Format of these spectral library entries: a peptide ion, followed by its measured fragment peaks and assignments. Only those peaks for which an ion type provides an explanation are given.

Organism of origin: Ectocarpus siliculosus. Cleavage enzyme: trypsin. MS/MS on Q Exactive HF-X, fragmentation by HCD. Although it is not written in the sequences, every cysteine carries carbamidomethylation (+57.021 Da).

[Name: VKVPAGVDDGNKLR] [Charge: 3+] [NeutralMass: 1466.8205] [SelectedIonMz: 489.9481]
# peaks
141.1026=193 = PA-CO internal
158.0926=80 = y1-NH3
169.0977=190 = PA internal
169.1333=50 = VP-CO internal
175.1195=146 = y1
197.1289=51 = VP internal
204.1349=129 = b4-NH3^2+
210.1607=42 = b2-H2O
211.1445=39 = b2-NH3
226.1192=151 = PAG internal
228.1713=371 = b2
294.1847=50 = y5^2+
309.2288=77 = b3-H2O
325.1875=92 = VPAG internal
327.2399=286 = b3
351.6992=46 = y6^2+
381.2043=62 = y11^3+
440.2139=63 = PAGVD internal
487.2576=163 = y9^2+
522.7761=175 = y10^2+
562.2979=44 = y11-H2O^2+
562.7943=61 = y11-NH3^2+
571.3029=999 = y11^2+
587.3650=113 = y5
620.8376=207 = y12^2+
702.3922=102 = y6
817.4179=217 = y7
973.5079=183 = y9
1044.5460=157 = y10
//
Estimated probability: 99%